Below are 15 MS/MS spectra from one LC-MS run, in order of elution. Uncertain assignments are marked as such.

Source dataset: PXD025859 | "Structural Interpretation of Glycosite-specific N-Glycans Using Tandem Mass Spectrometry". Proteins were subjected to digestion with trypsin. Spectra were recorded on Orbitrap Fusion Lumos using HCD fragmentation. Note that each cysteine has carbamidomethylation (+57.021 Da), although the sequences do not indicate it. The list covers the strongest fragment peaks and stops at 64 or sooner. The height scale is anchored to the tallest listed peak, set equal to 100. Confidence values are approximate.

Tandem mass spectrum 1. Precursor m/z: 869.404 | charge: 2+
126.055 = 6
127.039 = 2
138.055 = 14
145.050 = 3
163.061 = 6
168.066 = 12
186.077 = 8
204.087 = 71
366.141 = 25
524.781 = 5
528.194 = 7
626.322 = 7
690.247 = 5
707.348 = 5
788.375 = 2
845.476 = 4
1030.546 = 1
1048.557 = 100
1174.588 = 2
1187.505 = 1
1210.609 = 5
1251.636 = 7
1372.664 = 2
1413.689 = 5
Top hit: no reliable match

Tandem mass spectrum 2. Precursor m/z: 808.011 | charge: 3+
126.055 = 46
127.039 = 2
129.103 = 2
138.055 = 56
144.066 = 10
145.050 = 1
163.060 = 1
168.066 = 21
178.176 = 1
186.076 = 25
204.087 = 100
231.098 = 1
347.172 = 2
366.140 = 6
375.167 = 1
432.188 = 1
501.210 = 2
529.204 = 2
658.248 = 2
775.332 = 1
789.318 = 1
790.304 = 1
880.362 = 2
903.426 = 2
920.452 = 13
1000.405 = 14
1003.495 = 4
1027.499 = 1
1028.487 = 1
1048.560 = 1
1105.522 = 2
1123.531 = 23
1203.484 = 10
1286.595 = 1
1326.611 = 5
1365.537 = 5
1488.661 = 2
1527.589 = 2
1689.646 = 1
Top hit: no peptide assigned

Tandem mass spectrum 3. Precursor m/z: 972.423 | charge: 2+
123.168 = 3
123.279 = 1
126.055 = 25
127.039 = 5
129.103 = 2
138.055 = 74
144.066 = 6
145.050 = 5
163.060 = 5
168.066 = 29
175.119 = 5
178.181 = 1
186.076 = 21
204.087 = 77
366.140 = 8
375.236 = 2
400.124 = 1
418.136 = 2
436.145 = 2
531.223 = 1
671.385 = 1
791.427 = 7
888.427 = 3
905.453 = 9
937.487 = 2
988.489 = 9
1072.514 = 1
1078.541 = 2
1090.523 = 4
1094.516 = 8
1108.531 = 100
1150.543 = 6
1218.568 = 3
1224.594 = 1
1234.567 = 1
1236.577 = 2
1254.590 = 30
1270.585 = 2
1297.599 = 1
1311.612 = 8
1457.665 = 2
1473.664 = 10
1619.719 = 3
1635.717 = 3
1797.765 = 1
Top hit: AMDN(HexNAc2Hex3Fuc1)VTVR
How sure: 90%
Competing matches: none close
PTMs: an N-glycan of composition HexNAc2Hex3Fuc1 on N4
Elemental formula: C76H130N14O42S
Monoisotopic mass: 1942.8188 Da
Ion assignments: y1 175.119 | y3 375.236 | b5 531.223 | HexNAc fragment 138.055 | HexNAc fragment 144.066 | HexNAc-2H2O 168.066 | HexNAc-H2O 186.076 | HexNAc 204.087 | HexHexNAc 366.140 | Y0 905.453 | Y1 1108.531 | Y1+Fuc 1254.590 | Y2 1311.612 | Y2+Fuc 1457.665 | Y3 1473.664 | Y4 1635.717 | Y5 1797.765

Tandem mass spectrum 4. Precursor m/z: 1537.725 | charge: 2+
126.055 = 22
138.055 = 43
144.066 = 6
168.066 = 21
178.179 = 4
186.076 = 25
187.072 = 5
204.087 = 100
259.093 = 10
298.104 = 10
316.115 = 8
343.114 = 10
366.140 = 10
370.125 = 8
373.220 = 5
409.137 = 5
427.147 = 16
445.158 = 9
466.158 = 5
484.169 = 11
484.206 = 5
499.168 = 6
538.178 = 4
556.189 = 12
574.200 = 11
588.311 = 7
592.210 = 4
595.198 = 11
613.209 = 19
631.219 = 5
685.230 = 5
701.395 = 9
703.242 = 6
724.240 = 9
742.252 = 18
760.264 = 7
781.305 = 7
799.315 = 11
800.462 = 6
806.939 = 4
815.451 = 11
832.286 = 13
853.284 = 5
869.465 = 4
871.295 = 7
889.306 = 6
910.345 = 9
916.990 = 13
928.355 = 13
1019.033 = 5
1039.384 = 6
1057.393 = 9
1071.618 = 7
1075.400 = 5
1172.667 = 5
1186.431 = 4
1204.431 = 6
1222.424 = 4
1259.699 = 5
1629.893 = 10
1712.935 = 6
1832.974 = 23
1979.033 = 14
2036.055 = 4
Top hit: GKAN(HexNAc4Hex3Fuc1)STGTLVITNPTR
How sure: 90%
Competing matches: none close
PTMs: an N-glycan of composition HexNAc4Hex3Fuc1 on N4
Elemental formula: C124H212N26O63
Monoisotopic mass: 3073.4185 Da
Ion assignments: y3 373.220 | y5 588.311 | y6 701.395 | y7 800.462 | y10 1071.618 | y11 1172.667 | y12 1259.699 | HexNAc fragment 138.055 | HexNAc fragment 144.066 | HexNAc-2H2O 168.066 | HexNAc-H2O 186.076 | HexNAc 204.087 | HexHexNAc 366.140 | Y0²⁺ 815.451 | Y1²⁺ 916.990 | Y0 1629.893 | Y1 1832.974 | Y1+Fuc 1979.033 | Y2 2036.055

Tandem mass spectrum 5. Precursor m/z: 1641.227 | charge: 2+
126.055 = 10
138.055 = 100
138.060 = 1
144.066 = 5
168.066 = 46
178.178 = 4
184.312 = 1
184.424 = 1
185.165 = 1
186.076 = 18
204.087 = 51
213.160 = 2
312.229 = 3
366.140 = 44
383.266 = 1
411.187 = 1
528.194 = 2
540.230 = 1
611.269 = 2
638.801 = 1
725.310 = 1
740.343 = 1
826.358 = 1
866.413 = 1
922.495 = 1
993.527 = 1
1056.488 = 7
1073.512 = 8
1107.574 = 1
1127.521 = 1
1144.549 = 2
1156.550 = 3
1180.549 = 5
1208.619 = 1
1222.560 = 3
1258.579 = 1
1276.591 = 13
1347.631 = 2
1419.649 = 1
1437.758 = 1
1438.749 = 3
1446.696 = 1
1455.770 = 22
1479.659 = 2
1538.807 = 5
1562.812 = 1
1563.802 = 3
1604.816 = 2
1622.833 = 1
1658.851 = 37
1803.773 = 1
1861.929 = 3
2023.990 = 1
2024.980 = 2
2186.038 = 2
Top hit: VLVAPPSEEAN(HexNAc5Hex5)TTK
How sure: 90%
Competing matches: none close
PTMs: an N-glycan of composition HexNAc5Hex5 on N11
Elemental formula: C133H221N21O73
Monoisotopic mass: 3280.4227 Da
Ion assignments: y10 1073.512 | y11 1144.549 | b2 213.160 | b3 312.229 | b4 383.266 | b9 922.495 | b10 993.527 | b11 1107.574 | b12 1208.619 | y10-NH3 1056.488 | y11-NH3 1127.521 | a2 185.165 | HexNAc fragment 138.055 | HexNAc fragment 144.066 | HexNAc-2H2O 168.066 | HexNAc-H2O 186.076 | HexNAc 204.087 | HexHexNAc 366.140 | Hex2HexNAc 528.194 | Y0 1455.770 | Y1 1658.851 | Y2 1861.929 | Y3 2023.990 | Y4 2186.038 | internal-PPSE 411.187 | internal-PPSEE 540.230 | internal-PPSEEA 611.269 | Y3 13C 2024.980

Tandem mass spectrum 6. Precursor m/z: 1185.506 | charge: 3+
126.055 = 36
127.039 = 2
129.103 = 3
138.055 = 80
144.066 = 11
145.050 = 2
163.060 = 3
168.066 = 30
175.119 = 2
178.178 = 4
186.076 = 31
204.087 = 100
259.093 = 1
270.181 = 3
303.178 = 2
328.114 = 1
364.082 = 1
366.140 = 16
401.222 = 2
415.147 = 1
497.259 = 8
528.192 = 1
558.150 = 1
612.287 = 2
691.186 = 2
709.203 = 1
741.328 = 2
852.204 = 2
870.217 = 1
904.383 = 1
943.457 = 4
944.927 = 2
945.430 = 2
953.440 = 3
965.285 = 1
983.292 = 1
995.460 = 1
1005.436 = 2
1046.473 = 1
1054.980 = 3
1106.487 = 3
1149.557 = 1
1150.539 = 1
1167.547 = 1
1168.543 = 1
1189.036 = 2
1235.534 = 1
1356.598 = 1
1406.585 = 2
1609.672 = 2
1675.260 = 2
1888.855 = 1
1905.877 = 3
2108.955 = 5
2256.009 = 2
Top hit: GVLMVGNETTYEDGHGAR with an N-glycan of about 1648 Da, composition not settled, taking the precursor as the M+1 isotope peak
How sure: 90%
Competing matches: none close
Ion assignments: y1 175.119 | y3 303.178 | y5 497.259 | y6 612.287 | y7 741.328 | y9 1005.436 | y10 1106.487 | y11 1235.534 | y13 1406.585 | b3 270.181 | b4 401.222 | a2 129.103 | HexNAc fragment 138.055 | HexNAc fragment 144.066 | HexNAc-2H2O 168.066 | HexNAc-H2O 186.076 | HexNAc 204.087 | HexHexNAc 366.140 | Hex2HexNAc 528.192 | Y0²⁺ 953.440 | Y1²⁺ 1054.980 | Y0 1905.877 | Y1 2108.955

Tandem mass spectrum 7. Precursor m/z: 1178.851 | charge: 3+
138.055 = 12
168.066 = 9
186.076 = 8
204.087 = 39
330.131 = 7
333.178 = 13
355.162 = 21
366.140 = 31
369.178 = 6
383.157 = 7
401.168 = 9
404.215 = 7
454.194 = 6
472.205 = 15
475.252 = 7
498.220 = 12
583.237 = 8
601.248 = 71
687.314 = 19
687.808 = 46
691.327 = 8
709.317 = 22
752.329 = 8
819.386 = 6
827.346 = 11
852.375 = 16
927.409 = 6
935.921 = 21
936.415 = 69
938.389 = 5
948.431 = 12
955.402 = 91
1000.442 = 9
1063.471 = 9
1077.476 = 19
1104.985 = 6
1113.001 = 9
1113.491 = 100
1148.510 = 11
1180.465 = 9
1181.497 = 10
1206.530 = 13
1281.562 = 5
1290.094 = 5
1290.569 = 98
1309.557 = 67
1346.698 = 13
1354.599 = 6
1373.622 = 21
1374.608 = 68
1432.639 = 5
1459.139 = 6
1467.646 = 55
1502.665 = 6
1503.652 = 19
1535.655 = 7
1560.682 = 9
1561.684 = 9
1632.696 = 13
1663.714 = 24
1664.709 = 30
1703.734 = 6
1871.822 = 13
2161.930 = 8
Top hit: not identified

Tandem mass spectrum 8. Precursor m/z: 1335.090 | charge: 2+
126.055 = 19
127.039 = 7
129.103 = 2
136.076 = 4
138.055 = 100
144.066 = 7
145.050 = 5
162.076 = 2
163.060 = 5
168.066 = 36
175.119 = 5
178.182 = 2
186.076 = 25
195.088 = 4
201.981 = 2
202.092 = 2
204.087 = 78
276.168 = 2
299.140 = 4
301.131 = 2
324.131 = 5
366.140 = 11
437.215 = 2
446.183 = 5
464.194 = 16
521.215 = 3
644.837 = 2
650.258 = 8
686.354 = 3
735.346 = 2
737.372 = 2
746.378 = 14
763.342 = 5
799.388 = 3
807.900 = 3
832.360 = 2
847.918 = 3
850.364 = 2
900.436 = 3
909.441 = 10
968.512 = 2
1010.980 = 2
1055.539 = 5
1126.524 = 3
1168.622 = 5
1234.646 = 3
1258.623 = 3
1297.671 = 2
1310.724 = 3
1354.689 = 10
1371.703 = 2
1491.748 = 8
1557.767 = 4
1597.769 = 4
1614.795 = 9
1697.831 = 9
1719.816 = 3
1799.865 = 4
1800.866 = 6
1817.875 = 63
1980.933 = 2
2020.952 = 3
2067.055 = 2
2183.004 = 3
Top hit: YYHGELSYLN(HexNAc2Hex4)VTR
How sure: 90%
Competing matches: none close
PTMs: an N-glycan of composition HexNAc2Hex4 on N10
Elemental formula: C114H173N21O52
Monoisotopic mass: 2668.1538 Da
Ion assignments: y1 175.119 | y2 276.168 | y11²⁺ 644.837 | b3 464.194 | b4 521.215 | b5 650.258 | b6 763.342 | b9 1126.524 | b3-H2O 446.183 | b7-H2O 832.360 | a2 299.140 | a6 735.346 | HexNAc fragment 138.055 | HexNAc fragment 144.066 | HexNAc-2H2O 168.066 | HexNAc-H2O 186.076 | HexNAc 204.087 | HexHexNAc 366.140 | Y0²⁺ 807.900 | Y1²⁺ 909.441 | Y2²⁺ 1010.980 | Y0 1614.795 | Y1 1817.875 | Y2 2020.952 | Y3 2183.004 | internal-HG 195.088 | internal-YH 301.131 | internal-HGE 324.131 | internal-HGEL 437.215 | Imm-Y 136.076

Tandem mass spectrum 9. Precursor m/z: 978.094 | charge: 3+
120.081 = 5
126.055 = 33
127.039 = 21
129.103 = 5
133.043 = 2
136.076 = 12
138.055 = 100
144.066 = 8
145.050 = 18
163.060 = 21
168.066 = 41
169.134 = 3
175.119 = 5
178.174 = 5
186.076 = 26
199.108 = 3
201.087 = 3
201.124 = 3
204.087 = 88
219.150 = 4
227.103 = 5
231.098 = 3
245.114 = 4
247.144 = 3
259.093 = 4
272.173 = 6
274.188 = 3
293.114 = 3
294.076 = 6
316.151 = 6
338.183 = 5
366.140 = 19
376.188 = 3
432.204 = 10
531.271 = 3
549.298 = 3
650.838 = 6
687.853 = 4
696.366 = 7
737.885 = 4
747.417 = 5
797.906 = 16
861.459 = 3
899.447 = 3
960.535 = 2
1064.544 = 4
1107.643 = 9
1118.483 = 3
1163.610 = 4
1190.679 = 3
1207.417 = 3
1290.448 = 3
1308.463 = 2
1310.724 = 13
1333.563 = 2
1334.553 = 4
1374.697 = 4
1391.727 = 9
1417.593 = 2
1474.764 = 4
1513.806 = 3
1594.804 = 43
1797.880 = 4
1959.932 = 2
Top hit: FFHVN(HexNAc2Hex7)GSAFLPR
How sure: 90%
Competing matches: none close
PTMs: an N-glycan of composition HexNAc2Hex7 on N5
Elemental formula: C125H190N20O60
Monoisotopic mass: 2931.2431 Da
Ion assignments: y1 175.119 | y2 272.173 | y7 747.417 | y8 861.459 | y9 960.535 | y10²⁺ 549.298 | b3 432.204 | b4 531.271 | HexNAc fragment 138.055 | HexNAc fragment 144.066 | HexNAc-2H2O 168.066 | HexNAc-H2O 186.076 | HexNAc 204.087 | HexHexNAc 366.140 | Y0²⁺ 696.366 | Y1²⁺ 797.906 | Y2²⁺ 899.447 | Y0 1391.727 | Y1 1594.804 | Y2 1797.880 | Y3 1959.932 | Imm-F 120.081

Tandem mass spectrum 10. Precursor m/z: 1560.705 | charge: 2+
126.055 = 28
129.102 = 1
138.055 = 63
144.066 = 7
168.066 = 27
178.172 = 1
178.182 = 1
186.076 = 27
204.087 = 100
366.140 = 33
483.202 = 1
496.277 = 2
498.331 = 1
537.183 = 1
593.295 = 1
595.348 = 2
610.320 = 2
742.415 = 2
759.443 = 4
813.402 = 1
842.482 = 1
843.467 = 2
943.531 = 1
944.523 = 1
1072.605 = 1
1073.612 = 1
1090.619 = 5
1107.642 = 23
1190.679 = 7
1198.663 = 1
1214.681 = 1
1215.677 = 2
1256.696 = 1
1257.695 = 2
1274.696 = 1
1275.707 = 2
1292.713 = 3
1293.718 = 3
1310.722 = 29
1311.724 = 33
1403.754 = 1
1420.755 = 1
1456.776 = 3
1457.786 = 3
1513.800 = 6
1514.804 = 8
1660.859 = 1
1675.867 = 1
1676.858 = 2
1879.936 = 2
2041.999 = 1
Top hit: VLTLAN(HexNAc6Hex4Fuc1)FTTK
How sure: 90%
Competing matches: none close
PTMs: an N-glycan of composition HexNAc6Hex4Fuc1 on N6
Elemental formula: C129H214N18O69
Monoisotopic mass: 3119.3790 Da
Ion assignments: y4 496.277 | y5 610.320 | b5 498.331 | b7 759.443 | y1-H2O 129.102 | y5-NH3 593.295 | b6-NH3 595.348 | b7-NH3 742.415 | b8-H2O 842.482 | b8-NH3 843.467 | b9-H2O 943.531 | b9-NH3 944.523 | HexNAc fragment 138.055 | HexNAc fragment 144.066 | HexNAc-2H2O 168.066 | HexNAc-H2O 186.076 | HexNAc 204.087 | HexHexNAc 366.140 | Y0 1107.642 | Y1 1310.722 | Y1+Fuc 1456.776 | Y2 1513.800 | Y3 1675.867 | Y1 13C 1311.724 | Y1+Fuc 13C 1457.786 | Y2 13C 1514.804 | Y3 13C 1676.858

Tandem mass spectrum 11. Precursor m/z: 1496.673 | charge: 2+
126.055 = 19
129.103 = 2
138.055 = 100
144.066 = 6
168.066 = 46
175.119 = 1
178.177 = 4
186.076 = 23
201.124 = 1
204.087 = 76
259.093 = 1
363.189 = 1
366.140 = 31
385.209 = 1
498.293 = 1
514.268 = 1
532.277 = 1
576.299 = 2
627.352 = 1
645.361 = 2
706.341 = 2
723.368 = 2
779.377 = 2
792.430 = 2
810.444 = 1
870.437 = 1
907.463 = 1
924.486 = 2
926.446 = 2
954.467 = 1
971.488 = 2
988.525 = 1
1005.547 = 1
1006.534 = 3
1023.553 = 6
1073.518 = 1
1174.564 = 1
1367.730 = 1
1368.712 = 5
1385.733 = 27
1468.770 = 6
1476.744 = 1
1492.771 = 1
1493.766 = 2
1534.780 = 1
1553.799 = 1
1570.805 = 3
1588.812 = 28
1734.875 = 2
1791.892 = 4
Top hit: LSTLTFFN(HexNAc4Hex4Fuc1)VSEK
How sure: 90%
Competing matches: none close
PTMs: an N-glycan of composition HexNAc4Hex4Fuc1 on N8
Elemental formula: C126H202N18O64
Monoisotopic mass: 2991.3105 Da
Ion assignments: y3 363.189 | y5 576.299 | y6 723.368 | y7 870.437 | y8 971.488 | b2 201.124 | b7 810.444 | b8 924.486 | b9 1023.553 | y1-H2O 129.103 | y6-NH3 706.341 | y8-NH3 954.467 | b5-H2O 498.293 | b6-H2O 645.361 | b7-H2O 792.430 | b8-NH3 907.463 | b9-H2O 1005.547 | b9-NH3 1006.534 | HexNAc fragment 138.055 | HexNAc fragment 144.066 | HexNAc-2H2O 168.066 | HexNAc-H2O 186.076 | HexNAc 204.087 | HexHexNAc 366.140 | Y0 1385.733 | Y1 1588.812 | Y1+Fuc 1734.875 | Y2 1791.892

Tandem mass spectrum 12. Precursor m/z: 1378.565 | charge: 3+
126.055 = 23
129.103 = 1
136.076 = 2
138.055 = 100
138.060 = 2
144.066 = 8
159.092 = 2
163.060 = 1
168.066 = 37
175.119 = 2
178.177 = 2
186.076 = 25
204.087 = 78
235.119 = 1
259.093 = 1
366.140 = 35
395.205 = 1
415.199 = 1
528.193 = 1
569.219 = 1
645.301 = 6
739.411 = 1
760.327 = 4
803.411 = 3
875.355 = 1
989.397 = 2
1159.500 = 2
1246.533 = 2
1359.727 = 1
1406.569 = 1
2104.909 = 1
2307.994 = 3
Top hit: LDWLGNCSGLNDDSYGYR plus an N-glycan near 2029 Da; its composition is open
How sure: 90%
Competing matches: none close
Ion assignments: y1 175.119 | y3 395.205 | y5 645.301 | y6 760.327 | y7 875.355 | y8 989.397 | y10 1159.500 | y11 1246.533 | y12 1406.569 | b3 415.199 | HexNAc fragment 138.055 | HexNAc fragment 144.066 | HexNAc-2H2O 168.066 | HexNAc-H2O 186.076 | HexNAc 204.087 | HexHexNAc 366.140 | Hex2HexNAc 528.193 | Y0 2104.909 | Y1 2307.994 | Imm-Y 136.076 | Imm-W 159.092

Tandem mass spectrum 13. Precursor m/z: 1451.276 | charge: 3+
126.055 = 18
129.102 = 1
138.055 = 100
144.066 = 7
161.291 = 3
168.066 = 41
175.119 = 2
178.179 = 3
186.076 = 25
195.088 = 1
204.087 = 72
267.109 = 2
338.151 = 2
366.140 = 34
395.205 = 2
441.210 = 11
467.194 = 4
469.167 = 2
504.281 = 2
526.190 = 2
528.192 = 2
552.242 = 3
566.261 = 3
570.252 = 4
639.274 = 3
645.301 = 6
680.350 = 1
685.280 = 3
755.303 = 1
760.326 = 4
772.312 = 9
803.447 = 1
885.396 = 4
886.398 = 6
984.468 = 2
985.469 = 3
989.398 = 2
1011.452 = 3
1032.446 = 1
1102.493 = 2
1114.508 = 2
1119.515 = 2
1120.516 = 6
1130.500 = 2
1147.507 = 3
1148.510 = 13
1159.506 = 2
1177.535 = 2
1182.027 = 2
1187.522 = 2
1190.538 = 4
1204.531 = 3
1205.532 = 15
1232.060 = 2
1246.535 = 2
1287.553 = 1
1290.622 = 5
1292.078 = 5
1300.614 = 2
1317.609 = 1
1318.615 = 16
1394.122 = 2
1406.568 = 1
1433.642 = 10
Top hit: FKLDWLGNCSGLNDDSYGYR with an N-glycan of about 1972 Da, composition not settled
How sure: 90%
Competing matches: none close
Ion assignments: y1 175.119 | y3 395.205 | y5 645.301 | y6 760.326 | y8 989.398 | y10 1159.506 | y11 1246.535 | y12 1406.568 | b4 504.281 | b6 803.447 | HexNAc fragment 138.055 | HexNAc fragment 144.066 | HexNAc-2H2O 168.066 | HexNAc-H2O 186.076 | HexNAc 204.087 | HexHexNAc 366.140 | Hex2HexNAc 528.192 | Y0²⁺ 1190.538 | Y1²⁺ 1292.078

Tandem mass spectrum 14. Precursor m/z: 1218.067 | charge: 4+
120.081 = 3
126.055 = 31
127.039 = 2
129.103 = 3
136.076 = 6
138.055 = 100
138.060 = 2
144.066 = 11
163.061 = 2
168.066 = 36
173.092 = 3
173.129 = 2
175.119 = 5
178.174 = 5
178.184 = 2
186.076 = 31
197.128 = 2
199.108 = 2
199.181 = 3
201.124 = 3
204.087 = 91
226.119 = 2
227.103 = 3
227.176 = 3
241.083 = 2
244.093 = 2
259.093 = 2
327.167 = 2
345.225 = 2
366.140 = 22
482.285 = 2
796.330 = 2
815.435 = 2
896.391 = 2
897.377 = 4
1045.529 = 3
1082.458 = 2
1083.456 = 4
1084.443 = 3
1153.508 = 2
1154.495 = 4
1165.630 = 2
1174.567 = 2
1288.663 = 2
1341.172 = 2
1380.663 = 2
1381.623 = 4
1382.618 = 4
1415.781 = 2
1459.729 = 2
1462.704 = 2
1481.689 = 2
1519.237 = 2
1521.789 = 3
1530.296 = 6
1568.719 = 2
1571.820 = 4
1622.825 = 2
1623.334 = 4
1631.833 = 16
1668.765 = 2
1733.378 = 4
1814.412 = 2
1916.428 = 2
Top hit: ILLQDLSSSAHHLAN(HexNAc5Hex4Fuc1)ATLETEWFHGLR
How sure: 90%
Competing matches: none close
PTMs: an N-glycan of composition HexNAc5Hex4Fuc1 on N15
Elemental formula: C207H326N44O90
Monoisotopic mass: 4868.2285 Da
Ion assignments: y1 175.119 | y3 345.225 | y4 482.285 | y6 815.435 | y8 1045.529 | y9 1174.567 | y12 1459.729 | b2 227.176 | b11 1165.630 | b13 1415.781 | a2 199.181 | HexNAc fragment 138.055 | HexNAc fragment 144.066 | HexNAc-2H2O 168.066 | HexNAc-H2O 186.076 | HexNAc 204.087 | HexHexNAc 366.140 | Y0²⁺ 1530.296 | Y1²⁺ 1631.833 | Y2²⁺ 1733.378 | Y3²⁺ 1814.412 | internal-AT 173.092 | internal-LS-CO 173.129 | internal-LS 201.124 | internal-QD 244.093 | Imm-F 120.081

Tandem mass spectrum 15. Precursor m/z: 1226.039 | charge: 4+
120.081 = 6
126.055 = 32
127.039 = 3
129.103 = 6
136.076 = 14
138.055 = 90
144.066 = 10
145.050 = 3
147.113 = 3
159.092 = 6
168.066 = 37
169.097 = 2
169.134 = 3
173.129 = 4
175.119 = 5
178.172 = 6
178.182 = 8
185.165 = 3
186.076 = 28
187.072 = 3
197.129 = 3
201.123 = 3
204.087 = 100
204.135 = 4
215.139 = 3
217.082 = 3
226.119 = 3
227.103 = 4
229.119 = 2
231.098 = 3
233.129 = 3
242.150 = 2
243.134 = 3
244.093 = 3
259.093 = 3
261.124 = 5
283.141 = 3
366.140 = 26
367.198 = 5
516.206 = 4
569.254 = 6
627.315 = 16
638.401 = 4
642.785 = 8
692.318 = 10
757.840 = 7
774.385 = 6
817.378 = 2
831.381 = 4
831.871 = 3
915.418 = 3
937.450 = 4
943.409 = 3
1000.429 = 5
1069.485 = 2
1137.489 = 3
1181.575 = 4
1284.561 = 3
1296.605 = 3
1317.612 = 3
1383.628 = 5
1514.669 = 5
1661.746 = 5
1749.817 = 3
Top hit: unidentified